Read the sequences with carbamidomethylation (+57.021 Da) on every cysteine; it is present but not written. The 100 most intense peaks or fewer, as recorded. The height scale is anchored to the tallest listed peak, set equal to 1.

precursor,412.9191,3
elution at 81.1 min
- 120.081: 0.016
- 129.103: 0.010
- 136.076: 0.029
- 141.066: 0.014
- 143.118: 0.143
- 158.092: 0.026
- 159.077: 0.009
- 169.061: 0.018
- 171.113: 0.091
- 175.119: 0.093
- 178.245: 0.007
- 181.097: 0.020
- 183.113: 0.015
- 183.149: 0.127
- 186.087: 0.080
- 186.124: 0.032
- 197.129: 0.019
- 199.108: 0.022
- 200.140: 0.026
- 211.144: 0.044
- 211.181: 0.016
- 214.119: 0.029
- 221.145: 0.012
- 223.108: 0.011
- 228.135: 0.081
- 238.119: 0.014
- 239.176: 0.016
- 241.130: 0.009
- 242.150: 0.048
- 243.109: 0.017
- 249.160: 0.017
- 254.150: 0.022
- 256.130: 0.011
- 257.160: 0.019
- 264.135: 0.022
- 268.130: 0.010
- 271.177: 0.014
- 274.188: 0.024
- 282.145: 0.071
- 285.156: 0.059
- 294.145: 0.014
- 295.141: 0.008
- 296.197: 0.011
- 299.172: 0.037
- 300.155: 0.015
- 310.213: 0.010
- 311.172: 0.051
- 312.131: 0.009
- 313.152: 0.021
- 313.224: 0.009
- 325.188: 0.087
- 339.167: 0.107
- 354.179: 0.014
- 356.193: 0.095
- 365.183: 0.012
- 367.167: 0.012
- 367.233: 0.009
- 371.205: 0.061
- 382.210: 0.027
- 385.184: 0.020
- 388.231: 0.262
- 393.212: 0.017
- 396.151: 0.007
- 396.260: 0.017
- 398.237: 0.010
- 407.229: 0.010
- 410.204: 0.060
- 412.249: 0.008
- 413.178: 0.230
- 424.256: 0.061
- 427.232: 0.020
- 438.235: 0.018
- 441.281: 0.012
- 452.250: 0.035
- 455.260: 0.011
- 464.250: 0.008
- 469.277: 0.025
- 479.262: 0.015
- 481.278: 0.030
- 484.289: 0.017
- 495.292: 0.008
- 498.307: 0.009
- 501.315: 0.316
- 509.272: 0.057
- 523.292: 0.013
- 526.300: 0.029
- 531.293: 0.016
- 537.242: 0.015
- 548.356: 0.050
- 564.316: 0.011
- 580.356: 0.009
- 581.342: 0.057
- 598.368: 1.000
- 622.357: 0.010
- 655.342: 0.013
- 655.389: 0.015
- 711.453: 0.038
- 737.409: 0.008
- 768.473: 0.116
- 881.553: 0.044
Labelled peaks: 175.119: y1, 274.188: y2, 388.231: y3, 501.315: y4, 598.368: y5, 711.453: y6, 768.473: y7, 881.553: y8, 441.281: y8^2, 498.307: y9^2, 171.113: b2, 242.150: b3, 356.193: b4, 469.277: b5, 526.300: b6, 158.092: y1-17, 257.160: y2-17, 371.205: y3-17, 484.289: y4-17, 581.342: y5-17, 339.167: b4-17, 452.250: b5-17, 509.272: b6-17, 622.357: b7-17, 143.118: a2, 183.149: LP-28 internal, 186.087: AN internal, 186.124: NV-28 internal, 200.140: NL-28 internal, 211.144: LP internal, 214.119: NV internal, 228.135: NL internal, 285.156: VAN internal, 299.172: ANL internal, 325.188: PIN internal, 424.256: PINV internal
Peptide call: AVANLGLPINVR 0.99
Molecular formula: C55H97N17O15
Monoisotopic mass: 1235.7350 Da
Error: +0.4 ppm
Share of listed intensity explained: 72%
Bond coverage: 10 of 11
Stretches of unproven order: A1-V2

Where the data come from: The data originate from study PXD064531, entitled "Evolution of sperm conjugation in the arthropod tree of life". The sample: organism: Cuerna striata; material: spermatostyles (pooled from several males); extract: SDS-PAGE gel slice, in-gel tryptic digest; fraction: gel slice 3. enzyme=trypsin. Note that the instrument was Orbitrap Fusion Lumos.